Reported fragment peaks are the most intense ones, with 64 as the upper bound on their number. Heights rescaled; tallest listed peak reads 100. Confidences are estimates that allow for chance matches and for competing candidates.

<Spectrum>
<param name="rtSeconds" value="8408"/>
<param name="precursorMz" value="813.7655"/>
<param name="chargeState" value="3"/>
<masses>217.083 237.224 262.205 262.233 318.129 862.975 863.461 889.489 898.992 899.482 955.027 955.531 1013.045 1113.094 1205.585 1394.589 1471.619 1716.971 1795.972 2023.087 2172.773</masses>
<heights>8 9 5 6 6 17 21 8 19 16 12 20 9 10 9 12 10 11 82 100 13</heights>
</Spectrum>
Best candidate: TDTVNLATIAIAC(cam)AVGYLNFRR, 90%
PTMs: carbamidomethylation on C13
Molecular formula: C107H175N31O32S
Theoretical neutral mass: 2438.2740 Da
Mass error: +0.3 ppm
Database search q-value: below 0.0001
Precursor neutral mass: 2438.275 Da
Fragment assignments: y15(2+) = 862.975, y16 = 1795.972, y17(2+) = 955.027, y18 = 2023.087, b2 = 217.083, b3 = 318.129, y16-H2O(2+) = 889.489, y17(2+)+i = 955.531

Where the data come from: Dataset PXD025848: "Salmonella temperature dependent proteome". The specimen is from Salmonella enterica subsp. enterica serovar Typhimurium str. 14028S. The study examines how Salmonella Typhimurium adapts its proteome to growth outside the host, combining nutrient-rich (LB) or minimal (PCN) medium with growth temperatures from 8 °C to 37 °C. Whole-cell lysates of wild-type cultures at late-log phase were analysed by label-free quantification, with three biological replicates per condition. Each lower temperature was compared with 37 °C in the same medium. Recorded for this sample: strain: 14028s (NCTC 12023); genotype: wild type; material: whole cell lysate; treatment: growth temperature 20 °C; medium: LB medium. Proteins were digested with trypsin. The data come from Q Exactive.